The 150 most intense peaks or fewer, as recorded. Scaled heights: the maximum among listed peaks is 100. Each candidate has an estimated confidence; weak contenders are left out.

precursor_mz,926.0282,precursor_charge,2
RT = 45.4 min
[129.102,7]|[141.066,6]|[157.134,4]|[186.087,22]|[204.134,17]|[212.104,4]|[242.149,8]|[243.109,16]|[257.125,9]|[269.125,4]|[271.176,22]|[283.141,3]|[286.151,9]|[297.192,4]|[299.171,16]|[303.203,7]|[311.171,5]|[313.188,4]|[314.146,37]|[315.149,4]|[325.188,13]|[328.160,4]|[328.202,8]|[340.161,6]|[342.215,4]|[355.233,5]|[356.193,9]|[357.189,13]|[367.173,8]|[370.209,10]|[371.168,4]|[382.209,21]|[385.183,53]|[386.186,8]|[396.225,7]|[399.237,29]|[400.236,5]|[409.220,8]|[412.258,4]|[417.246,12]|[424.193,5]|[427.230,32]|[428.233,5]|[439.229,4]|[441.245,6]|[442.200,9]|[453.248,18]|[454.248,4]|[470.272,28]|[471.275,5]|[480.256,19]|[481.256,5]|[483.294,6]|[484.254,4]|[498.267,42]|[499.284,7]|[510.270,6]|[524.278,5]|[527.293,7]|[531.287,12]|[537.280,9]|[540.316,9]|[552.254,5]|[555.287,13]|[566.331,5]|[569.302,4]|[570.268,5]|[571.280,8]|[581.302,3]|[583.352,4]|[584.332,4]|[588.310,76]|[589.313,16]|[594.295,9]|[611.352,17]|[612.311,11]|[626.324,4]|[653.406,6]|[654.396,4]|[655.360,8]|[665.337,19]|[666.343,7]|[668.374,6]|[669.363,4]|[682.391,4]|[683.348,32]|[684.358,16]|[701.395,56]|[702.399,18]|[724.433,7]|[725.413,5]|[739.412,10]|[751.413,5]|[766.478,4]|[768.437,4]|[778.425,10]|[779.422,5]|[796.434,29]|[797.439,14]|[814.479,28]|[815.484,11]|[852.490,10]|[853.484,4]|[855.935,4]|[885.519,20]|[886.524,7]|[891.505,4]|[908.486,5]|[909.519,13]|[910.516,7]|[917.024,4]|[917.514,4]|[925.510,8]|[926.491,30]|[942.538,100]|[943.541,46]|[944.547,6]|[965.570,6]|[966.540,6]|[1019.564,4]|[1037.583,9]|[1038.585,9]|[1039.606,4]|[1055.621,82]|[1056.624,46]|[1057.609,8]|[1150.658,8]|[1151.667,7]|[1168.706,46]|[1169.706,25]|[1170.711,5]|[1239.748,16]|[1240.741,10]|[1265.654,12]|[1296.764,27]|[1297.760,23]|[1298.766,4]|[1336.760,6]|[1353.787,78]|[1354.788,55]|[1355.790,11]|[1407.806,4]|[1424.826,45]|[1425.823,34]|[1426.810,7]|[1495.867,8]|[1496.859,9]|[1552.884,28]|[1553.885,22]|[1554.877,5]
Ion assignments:
mz,ion
204.134,y2 +GK
303.203,y3 +V
417.246,y4 +N
531.287,y5 +N
588.310,y6 +G
701.395,y7 +I
814.479,y8 +I
885.519,y9 +A
942.538,y10 +G
1055.621,y11 +L
1168.706,y12 +I
1239.748,y13 +A
1296.764,y14 +G
1353.787,y15 +G
1424.826,y16 +A
1495.867,y17 +A
1552.884,y18 +G
186.087,b3 +GGA
299.171,b4 +I
356.193,b5 +G
427.230,b6 +A
498.267,b7 +A
555.287,b8 +G
612.311,b9 +G
683.348,b10 +A
796.434,b11 +I
909.519,b12 +L
966.540,b13 +G
1037.583,b14 +A
1150.658,b15 +I
129.102,y1-H2O
399.237,y4-H2O
571.280,y6-NH3
1336.760,y15-NH3
1407.806,y16-NH3
768.437,y18-NH3++
409.220,b6-H2O
480.256,b7-H2O
537.280,b8-H2O
594.295,b9-H2O
665.337,b10-H2O
778.425,b11-H2O
891.505,b12-H2O
1019.564,b14-H2O
271.176,a4
470.272,a7
527.293,a8
917.024,prec-H2O++
917.514,prec-NH3++
242.149,internal-GAI
257.125,internal-GAAG
313.188,internal-AIGA
328.160,internal-NNV
355.233,internal-GAIL
385.183,internal-GNNV
386.186,internal-GNNV iso1
428.233,b6 iso1
471.275,a7 iso1
481.256,b7-H2O iso1
589.313,y6 iso1
666.343,b10-H2O iso1
702.399,y7 iso1
779.422,b11-H2O iso1
797.439,b11 iso1
815.484,y8 iso1
886.524,y9 iso1
910.516,b12 iso1
943.541,y10 iso1
944.547,y10 iso2
1038.585,b14 iso1
1056.624,y11 iso1
1151.667,b15 iso1
1169.706,y12 iso1
1170.711,y12 iso2
1240.741,y13 iso1
1297.760,y14 iso1
1298.766,y14 iso2
1354.788,y15 iso1
1355.790,y15 iso2
1425.823,y16 iso1
1496.859,y17 iso1
1553.885,y18 iso1
1554.877,y18 iso2
Top hit: GGAIGAAGGAILGAIIGNNVGK (prob. 99%)
Mods: none | Molecular formula: C80H139N25O25 | Share of listed intensity explained: 76% | Cleavages seen: 18 of 21 | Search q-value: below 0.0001 | Order taken from the database: G1-A3, G21-K22

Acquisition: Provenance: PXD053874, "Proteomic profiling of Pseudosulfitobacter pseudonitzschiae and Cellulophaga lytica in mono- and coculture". The study covers Cellulophaga lytica and Pseudosulfitobacter pseudonitzschiae. Sample details: material: cells from agar colonies; medium: RMAR agar (1.2% agar). Peptides were produced with trypsin as the protease. Recorded with HCD fragmentation (instrument: Orbitrap Exploris 480).